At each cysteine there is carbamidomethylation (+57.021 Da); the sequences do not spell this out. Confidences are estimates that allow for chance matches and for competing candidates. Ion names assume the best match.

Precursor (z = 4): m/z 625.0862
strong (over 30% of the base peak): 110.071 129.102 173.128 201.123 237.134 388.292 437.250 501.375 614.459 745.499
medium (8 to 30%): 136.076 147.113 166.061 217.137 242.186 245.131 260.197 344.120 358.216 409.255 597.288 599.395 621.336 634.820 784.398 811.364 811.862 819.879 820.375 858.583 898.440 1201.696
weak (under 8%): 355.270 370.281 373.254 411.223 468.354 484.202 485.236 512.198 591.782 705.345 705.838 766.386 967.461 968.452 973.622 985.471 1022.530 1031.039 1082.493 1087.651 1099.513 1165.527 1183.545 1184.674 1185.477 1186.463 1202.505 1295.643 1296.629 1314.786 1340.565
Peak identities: 147.11 y(1) | 260.20 y(2) | 388.29 y(3) | 501.38 y(4) | 614.46 y(5) | 745.50 y(6) | 373.25 y(6)²⁺ | 858.58 y(7) | 1087.65 y(9) | 1201.70 y(10) | 1314.79 y(11) | 1031.04 y(18)²⁺ | 201.12 b(2) | 437.25 b(4) | 621.34 b(6) | 784.40 b(7) | 898.44 b(8) | 985.47 b(9) | 1082.49 b(10) | 1183.55 b(11) | 1296.63 b(12) | 705.84 b(13)²⁺ | 820.38 b(15)²⁺ | 129.10 y(1)-H2O | 242.19 y(2)-H2O | 370.28 y(3)-H2O | 1184.67 y(10)-NH3 | 1022.53 y(18)-NH3²⁺ | 766.39 b(7)-H2O | 967.46 b(9)-H2O | 968.45 b(9)-NH3 | 1165.53 b(11)-H2O | 811.36 b(15)-H2O²⁺ | 811.86 b(15)-NH3²⁺ | 173.13 a(2) | 409.26 a(4) | 217.14 internal-IM-CO | 237.13 internal-VH | 245.13 internal-IM | 344.12 internal-NND | 355.27 internal-LIK | 358.22 internal-IML | 468.35 internal-LIKL | 110.07 immonium H | 136.08 immonium Y
Shortlist:
* SIVHPSYNSN(-nh3)TLNNDIMLIKLK (prob. 70%)

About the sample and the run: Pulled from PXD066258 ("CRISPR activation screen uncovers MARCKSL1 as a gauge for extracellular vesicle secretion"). Sample: Homo sapiens. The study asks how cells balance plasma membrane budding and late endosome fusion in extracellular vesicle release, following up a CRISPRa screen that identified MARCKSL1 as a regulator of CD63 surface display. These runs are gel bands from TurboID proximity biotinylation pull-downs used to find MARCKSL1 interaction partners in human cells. enzyme=trypsin. Frag. method: HCD.